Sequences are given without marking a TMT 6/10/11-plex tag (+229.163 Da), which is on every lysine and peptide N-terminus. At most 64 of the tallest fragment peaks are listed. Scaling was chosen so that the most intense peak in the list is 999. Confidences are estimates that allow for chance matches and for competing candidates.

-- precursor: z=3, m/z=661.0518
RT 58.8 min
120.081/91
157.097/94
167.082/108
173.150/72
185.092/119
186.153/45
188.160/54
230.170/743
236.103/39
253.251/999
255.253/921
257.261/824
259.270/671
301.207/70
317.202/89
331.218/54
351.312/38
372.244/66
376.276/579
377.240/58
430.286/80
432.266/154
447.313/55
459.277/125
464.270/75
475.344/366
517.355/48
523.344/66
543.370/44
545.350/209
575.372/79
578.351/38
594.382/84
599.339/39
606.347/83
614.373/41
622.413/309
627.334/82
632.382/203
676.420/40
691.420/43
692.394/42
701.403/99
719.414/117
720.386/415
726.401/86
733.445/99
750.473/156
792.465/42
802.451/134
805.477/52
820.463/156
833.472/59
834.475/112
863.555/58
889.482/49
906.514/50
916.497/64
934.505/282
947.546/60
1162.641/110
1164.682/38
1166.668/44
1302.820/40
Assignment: TTLSSTNPSLQFVK
Match confidence: firm, 99%
Modifications: only the fixed ones | Formula: C83[13C]8H151N19[15N]2O27 | Monoisotopic mass: 1980.1297 Da | Matched intensity: 40% | Bonds covered: 12 of 13 | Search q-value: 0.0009 | Source protein: NAD(P)-binding domain-containing protein (KIW84_041239, A0A9D4X7J3) | Position in protein: 95-108 | Taxon: Pisum sativum
Marked peaks:
- 120.081: imm. F
- 230.170: intact tag
- 331.218: b1
- 376.276: y1
- 432.266: b2
- 475.344: y2
- 517.355: a3
- 545.350: b3
- 614.373: b4-H2O
- 622.413: y3
- 632.382: b4
- 691.420: a5
- 701.403: b5-H2O
- 719.414: b5
- 733.445: y4-NH3
- 750.473: y4
- 792.465: a6
- 802.451: b6-H2O
- 820.463: b6
- 863.555: y5
- 906.514: a7
- 916.497: b7-H2O
- 934.505: b7

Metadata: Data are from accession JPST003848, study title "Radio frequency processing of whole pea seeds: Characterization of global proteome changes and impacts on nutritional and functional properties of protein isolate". Taxon: Lathyrus oleraceus subsp. oleraceus. Sample details: material: seed protein isolate. Cleaved with trypsin. MS used: Q Exactive.